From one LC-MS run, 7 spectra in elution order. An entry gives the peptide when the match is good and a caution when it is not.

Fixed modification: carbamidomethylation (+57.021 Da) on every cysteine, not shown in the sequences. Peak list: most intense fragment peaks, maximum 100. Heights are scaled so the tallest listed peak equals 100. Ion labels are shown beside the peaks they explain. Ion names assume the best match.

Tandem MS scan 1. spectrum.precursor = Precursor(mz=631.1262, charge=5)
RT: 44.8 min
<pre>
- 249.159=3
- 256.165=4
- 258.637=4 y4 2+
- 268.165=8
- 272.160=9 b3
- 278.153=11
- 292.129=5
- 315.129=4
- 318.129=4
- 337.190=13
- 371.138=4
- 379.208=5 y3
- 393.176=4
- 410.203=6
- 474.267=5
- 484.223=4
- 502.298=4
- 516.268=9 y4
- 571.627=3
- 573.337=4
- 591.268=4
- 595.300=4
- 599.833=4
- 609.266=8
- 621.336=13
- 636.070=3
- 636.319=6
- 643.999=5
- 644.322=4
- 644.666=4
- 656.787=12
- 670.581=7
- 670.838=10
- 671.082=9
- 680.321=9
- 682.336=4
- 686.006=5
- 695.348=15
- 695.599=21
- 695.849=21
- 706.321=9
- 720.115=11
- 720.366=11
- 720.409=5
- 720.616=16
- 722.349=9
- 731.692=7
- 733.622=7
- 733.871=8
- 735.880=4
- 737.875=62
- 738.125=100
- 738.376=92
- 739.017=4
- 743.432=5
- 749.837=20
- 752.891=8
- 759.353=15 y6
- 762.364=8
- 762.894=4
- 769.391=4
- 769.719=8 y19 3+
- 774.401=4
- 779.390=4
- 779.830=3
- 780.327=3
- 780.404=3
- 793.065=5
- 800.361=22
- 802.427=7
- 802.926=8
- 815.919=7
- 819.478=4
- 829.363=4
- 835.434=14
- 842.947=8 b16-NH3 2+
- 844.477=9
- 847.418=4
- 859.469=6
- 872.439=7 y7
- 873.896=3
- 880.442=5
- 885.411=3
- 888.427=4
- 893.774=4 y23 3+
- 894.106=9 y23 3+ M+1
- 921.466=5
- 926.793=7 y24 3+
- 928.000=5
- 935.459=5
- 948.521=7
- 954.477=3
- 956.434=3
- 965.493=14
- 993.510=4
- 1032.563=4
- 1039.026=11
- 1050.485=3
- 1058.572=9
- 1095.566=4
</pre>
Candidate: TVAVVGLSDRPERPSHEVAEFLQDHGFR picked at isotope +3
How sure: likely

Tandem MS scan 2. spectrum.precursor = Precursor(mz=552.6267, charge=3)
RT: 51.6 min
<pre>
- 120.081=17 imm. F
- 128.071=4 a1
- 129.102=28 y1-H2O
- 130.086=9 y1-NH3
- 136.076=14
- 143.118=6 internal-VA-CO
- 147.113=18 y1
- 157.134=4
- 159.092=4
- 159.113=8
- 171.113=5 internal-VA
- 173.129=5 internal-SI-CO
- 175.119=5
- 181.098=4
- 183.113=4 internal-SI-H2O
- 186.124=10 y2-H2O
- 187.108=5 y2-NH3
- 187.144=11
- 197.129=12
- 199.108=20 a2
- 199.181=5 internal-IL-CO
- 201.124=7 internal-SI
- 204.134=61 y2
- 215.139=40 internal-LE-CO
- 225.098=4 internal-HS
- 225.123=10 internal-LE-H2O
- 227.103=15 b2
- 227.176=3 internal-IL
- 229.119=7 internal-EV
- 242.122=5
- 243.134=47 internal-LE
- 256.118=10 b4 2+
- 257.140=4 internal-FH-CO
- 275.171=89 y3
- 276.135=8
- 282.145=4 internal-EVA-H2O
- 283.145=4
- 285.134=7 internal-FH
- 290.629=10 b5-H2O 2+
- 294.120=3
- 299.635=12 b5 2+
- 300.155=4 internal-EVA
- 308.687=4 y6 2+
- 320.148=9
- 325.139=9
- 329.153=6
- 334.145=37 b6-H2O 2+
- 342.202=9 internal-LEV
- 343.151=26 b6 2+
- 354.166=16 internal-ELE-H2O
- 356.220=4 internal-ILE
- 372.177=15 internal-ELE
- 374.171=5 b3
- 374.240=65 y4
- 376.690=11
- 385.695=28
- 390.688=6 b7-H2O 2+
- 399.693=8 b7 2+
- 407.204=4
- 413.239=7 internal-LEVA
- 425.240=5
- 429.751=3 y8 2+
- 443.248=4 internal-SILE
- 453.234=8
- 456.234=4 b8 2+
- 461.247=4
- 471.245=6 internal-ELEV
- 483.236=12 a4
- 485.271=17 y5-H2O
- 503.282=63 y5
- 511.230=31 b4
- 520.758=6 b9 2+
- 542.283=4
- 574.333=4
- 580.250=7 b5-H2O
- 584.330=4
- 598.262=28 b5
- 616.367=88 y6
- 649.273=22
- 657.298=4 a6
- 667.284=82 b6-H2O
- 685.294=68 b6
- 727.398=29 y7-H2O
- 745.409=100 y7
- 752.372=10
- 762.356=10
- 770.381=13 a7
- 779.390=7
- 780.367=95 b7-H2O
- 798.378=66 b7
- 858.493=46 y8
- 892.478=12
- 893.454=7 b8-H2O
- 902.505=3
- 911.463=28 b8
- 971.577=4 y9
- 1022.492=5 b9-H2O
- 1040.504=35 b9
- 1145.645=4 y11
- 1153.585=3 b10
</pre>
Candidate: [Delta:H(2)C(2)]-EAFHSSILELEVAGK
How sure: probable

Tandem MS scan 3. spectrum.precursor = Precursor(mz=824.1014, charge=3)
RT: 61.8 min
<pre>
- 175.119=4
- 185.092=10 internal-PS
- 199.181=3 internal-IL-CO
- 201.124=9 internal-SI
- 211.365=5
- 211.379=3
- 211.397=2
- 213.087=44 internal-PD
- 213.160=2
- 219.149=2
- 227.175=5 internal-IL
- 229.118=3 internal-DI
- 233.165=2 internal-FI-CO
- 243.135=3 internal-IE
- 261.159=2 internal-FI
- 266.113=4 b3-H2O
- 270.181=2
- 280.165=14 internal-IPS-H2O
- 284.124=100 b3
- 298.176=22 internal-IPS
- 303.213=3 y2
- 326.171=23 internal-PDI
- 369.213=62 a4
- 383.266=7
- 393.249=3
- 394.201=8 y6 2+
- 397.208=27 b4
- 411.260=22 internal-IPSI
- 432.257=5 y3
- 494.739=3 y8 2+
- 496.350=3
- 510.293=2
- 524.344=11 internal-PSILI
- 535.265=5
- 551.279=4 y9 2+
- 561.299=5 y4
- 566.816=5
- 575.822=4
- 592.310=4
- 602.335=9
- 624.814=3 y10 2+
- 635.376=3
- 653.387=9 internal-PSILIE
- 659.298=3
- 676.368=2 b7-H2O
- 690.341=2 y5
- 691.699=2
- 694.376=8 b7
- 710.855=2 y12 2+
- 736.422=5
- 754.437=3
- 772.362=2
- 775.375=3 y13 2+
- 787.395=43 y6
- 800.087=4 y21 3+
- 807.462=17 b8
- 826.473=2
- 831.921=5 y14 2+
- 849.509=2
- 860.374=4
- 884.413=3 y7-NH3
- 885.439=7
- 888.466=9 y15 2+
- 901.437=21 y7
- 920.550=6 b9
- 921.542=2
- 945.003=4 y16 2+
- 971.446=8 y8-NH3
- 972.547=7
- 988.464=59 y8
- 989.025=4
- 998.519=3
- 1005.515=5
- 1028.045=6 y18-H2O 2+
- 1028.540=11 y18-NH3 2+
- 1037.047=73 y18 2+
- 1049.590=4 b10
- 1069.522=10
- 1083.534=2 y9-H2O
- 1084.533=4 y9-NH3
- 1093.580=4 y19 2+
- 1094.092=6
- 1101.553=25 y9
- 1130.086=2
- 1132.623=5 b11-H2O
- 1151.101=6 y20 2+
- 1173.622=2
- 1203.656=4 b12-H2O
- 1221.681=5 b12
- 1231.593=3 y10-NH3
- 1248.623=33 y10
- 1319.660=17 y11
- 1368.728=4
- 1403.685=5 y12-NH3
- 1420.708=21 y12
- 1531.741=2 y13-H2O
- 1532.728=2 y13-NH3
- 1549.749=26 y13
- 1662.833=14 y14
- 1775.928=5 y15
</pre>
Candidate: APDIPSILIETAFISNPEEERK picked at isotope +1
How sure: confident

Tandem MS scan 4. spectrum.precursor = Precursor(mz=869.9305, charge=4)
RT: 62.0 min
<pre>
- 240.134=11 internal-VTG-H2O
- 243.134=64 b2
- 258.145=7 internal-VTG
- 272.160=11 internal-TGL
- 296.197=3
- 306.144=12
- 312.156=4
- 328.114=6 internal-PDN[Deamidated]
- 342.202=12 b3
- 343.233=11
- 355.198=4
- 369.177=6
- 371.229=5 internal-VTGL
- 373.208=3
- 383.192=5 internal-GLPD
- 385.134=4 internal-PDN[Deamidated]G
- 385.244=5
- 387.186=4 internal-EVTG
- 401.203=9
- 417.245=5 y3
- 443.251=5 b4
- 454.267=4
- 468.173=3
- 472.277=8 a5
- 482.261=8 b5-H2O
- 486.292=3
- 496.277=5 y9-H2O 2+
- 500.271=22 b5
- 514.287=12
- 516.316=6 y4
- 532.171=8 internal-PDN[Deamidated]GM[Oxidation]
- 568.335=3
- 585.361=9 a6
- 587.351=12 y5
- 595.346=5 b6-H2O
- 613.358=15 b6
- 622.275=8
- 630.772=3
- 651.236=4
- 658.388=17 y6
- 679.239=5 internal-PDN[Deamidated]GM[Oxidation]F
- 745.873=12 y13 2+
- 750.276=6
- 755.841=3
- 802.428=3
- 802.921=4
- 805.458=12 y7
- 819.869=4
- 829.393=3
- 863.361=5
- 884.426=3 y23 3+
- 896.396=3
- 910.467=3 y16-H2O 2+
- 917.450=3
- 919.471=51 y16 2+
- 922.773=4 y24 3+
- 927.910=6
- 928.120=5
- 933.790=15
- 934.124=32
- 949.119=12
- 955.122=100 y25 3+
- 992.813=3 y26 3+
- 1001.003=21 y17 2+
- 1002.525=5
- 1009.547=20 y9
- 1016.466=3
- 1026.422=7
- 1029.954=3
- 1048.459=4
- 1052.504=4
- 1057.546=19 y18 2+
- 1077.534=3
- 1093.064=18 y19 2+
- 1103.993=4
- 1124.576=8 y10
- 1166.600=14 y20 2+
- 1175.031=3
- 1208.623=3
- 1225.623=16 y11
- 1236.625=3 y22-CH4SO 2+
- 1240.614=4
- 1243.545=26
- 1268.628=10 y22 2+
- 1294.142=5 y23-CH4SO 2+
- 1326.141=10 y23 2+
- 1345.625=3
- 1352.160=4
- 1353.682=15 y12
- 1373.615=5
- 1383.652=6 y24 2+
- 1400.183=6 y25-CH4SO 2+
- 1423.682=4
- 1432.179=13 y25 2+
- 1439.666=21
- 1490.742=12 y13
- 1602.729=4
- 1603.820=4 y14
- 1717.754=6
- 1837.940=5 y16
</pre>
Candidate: IEVTGLPDN[Deamidated]GM[Oxidation]FALYPHLHQTDGFFAAVLER picked at isotope +1
How sure: probable

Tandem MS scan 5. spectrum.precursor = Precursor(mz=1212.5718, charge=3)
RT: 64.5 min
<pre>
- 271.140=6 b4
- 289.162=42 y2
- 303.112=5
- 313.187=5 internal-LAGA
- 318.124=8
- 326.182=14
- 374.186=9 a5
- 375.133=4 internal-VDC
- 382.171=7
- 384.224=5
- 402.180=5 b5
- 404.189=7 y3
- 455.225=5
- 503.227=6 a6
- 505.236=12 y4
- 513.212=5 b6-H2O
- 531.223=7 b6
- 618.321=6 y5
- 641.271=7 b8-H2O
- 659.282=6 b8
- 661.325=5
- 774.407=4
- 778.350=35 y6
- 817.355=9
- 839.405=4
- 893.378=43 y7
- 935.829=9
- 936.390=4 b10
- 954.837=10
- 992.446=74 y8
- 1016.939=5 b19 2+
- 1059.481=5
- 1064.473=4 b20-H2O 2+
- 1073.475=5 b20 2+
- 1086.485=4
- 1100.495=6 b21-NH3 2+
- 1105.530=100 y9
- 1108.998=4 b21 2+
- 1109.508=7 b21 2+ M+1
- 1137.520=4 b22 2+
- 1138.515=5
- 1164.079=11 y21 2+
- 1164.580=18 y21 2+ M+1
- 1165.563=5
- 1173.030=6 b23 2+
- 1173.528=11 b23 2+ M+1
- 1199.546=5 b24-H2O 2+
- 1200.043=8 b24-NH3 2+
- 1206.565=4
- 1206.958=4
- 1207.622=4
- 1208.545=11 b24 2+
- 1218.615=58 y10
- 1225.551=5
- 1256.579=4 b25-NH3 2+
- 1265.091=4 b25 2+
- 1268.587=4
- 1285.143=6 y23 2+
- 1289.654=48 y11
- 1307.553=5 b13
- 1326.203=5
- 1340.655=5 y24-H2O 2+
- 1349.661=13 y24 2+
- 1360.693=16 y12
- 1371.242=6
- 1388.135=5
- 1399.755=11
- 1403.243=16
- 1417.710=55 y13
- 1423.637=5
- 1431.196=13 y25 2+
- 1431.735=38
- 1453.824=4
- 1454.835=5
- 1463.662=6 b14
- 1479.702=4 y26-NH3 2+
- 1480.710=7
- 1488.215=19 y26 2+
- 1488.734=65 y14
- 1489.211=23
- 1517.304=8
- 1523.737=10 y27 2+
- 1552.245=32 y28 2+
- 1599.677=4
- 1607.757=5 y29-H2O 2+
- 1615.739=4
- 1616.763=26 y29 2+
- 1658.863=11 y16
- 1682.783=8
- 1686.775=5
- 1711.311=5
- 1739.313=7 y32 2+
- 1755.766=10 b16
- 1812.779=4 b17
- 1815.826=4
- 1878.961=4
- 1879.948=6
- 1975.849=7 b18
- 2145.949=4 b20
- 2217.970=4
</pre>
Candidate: GVGGMEGANYEEIRYEGYGLAGAAIIVDCLTDNR picked at isotope +2
How sure: confident

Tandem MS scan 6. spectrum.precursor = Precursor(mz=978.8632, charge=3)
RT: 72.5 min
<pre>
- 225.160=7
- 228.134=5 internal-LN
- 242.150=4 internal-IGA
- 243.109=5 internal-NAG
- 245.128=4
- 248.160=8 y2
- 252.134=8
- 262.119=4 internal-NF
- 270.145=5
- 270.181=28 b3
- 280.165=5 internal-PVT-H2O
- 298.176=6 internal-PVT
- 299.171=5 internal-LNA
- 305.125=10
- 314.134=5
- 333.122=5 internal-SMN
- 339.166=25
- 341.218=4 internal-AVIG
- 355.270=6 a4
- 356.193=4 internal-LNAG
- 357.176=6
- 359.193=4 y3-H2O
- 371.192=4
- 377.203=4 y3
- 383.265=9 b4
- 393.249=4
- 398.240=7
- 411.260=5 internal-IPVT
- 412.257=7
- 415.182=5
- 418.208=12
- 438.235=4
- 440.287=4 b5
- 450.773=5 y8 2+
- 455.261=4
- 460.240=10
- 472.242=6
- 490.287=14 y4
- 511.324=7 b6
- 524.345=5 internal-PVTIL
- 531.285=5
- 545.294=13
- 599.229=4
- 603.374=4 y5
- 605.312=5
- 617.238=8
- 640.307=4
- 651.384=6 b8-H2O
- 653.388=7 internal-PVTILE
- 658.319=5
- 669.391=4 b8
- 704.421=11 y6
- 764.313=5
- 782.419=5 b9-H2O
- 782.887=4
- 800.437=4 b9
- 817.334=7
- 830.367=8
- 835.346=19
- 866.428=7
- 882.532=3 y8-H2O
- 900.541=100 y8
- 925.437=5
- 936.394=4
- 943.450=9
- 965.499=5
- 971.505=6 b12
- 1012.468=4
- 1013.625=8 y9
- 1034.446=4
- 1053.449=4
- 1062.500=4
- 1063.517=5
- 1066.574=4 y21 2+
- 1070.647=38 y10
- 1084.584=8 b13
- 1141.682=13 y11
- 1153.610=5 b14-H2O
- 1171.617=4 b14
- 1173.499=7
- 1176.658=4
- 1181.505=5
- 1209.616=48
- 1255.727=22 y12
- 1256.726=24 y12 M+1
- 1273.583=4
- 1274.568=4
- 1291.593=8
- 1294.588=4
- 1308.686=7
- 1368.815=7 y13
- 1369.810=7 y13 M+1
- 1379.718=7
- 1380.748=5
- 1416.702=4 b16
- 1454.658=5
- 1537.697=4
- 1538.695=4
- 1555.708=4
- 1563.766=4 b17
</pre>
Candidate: VAVIGAGTMGGGISMNFLNAGIPVTILETK picked at isotope +3
How sure: confident

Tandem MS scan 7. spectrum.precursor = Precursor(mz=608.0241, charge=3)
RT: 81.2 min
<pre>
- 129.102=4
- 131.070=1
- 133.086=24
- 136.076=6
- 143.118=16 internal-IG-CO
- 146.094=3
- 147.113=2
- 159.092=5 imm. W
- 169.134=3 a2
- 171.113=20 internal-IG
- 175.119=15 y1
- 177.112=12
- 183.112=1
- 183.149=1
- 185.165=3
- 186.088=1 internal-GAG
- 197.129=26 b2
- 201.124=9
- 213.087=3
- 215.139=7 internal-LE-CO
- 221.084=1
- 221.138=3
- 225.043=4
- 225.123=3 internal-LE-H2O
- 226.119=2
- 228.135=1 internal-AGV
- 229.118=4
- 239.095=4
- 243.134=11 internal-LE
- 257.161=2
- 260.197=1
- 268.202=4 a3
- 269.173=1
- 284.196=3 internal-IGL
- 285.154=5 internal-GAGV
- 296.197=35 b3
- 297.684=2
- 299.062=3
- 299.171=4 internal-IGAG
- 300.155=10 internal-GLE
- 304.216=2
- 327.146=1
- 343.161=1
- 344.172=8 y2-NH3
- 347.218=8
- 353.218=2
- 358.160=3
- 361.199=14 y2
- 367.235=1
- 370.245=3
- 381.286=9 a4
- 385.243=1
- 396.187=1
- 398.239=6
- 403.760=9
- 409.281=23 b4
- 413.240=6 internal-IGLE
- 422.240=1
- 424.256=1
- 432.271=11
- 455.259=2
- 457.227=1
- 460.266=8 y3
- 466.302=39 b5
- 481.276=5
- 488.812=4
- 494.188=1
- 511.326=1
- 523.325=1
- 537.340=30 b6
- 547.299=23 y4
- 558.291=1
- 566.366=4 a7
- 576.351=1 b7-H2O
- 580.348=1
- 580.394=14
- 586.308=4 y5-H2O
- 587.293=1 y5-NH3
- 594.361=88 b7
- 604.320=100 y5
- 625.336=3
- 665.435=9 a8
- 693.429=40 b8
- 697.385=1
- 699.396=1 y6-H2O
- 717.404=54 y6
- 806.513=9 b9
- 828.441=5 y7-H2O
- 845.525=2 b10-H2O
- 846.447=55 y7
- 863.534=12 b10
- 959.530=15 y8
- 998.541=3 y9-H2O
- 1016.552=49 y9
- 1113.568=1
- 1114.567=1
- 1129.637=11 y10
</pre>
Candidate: [Delta:H(2)C(2)]-LGVIGAGVIGLELGSVWR
How sure: probable

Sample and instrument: organism=Cupriavidus necator H16. Conditions of this sample: strain: H16 (DSM 428); genome: GCA_000009285.2; material: whole cells; setting: chemostat steady state; medium: minimal medium, ammonium limitation (fructose carbon source); dilution rate: 0.20 per hour. Protease for the digest: trypsin. The instrument was Q Exactive HF, and the fragmentation method was HCD.